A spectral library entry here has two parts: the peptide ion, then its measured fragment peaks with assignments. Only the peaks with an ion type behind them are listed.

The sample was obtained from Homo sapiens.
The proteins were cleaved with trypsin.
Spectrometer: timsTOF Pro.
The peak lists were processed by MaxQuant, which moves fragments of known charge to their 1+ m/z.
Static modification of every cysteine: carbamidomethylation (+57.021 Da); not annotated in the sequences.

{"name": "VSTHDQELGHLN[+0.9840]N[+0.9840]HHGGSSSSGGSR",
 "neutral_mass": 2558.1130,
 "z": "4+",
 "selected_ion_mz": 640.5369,
 "ms2": {"550.576": [0.03, "y17³⁺"], "593.588": [0.01, "b16³⁺"], "637.284": [0.03, "y7"], "728.310": [0.02, "y15²⁺"], "758.007": [0.01, "y22³⁺"], "788.334": [0.01, "y16-NH3²⁺"], "797.345": [0.05, "b7"], "825.349": [0.02, "y17²⁺"], "838.366": [0.11, "y10"], "967.447": [0.03, "b9"], "975.431": [0.09, "y11"], "1104.506": [0.02, "b10"], "1112.486": [0.07, "y12"], "1227.517": [0.08, "y13"], "1332.632": [0.02, "b12"], "1342.534": [0.04, "y14"], "1447.649": [0.10, "b13"], "1592.690": [0.05, "y16"], "1762.771": [0.03, "y18"], "2373.024": [0.11, "y23"], "2460.060": [0.08, "y24"], "2559.127": [1.00, "p"]}}
Reliability: secure

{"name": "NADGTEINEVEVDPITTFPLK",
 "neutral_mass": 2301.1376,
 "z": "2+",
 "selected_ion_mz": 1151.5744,
 "ms2": {"284.084": [0.13, "b3-NH3"], "326.171": [0.17, "internal-DPI"], "357.243": [0.49, "y3"], "459.178": [0.13, "b5"], "472.206": [0.14, "internal-NEVE"], "570.215": [0.27, "b6-H2O"], "588.229": [0.31, "b6"], "683.301": [0.37, "b7-H2O"], "684.282": [0.55, "b7-NH3"], "701.303": [1.00, "b7"], "815.358": [0.28, "b8"], "916.549": [0.62, "y8"], "927.372": [0.50, "b9-NH3"], "1026.445": [0.19, "b10-NH3"], "1031.597": [0.29, "y9"], "1043.467": [0.53, "b10"], "1094.570": [0.14, "y20²⁺"], "1254.565": [0.13, "b12-NH3"], "1259.695": [0.40, "y11"], "1271.595": [0.13, "b12"], "1358.752": [0.30, "y12"]}}
Reliability: secure